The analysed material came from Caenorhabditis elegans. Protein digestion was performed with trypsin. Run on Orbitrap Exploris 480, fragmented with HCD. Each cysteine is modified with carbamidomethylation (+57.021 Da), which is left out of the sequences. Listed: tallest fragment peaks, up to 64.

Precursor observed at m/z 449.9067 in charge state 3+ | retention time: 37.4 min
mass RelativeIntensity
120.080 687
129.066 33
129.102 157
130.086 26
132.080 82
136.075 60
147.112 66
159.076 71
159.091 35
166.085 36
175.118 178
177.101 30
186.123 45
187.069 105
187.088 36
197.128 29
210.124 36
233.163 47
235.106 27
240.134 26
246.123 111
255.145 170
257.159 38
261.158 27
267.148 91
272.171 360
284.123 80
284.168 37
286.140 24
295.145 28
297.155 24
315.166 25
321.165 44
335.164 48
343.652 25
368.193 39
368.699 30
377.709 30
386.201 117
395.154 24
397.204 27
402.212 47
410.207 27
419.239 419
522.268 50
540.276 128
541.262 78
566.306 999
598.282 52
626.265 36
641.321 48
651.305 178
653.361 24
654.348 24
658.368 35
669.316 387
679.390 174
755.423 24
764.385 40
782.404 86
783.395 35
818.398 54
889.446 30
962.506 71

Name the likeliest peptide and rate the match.
AGKEPGEIFFPR
Match confidence: 99%

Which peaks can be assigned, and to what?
[(175.12, "y1"), (272.17, "y2"), (419.24, "y3"), (210.12, "y3 2+"), (566.31, "y4"), (679.39, "y5"), (962.51, "y8"), (129.07, "b2"), (257.16, "b3"), (386.20, "b4"), (540.28, "b6"), (669.32, "b7"), (335.16, "b7 2+"), (782.40, "b8"), (255.15, "y2-NH3"), (402.21, "y3-NH3"), (240.13, "b3-NH3"), (120.08, "b3-H2O 2+"), (368.19, "b4-H2O"), (522.27, "b6-H2O"), (651.31, "b7-H2O"), (764.39, "b8-H2O"), (641.32, "a7"), (159.08, "internal-GE-CO"), (186.12, "internal-GK"), (187.07, "internal-GE"), (233.16, "internal-IF-CO"), (261.16, "internal-IF"), (267.15, "internal-FF-CO"), (284.12, "internal-EPG"), (295.15, "internal-FF"), (297.16, "internal-GKE-H2O"), (315.17, "internal-GKE"), (397.20, "internal-PGEI")]

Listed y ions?
y1, y2, y3, y4, y5 and y8.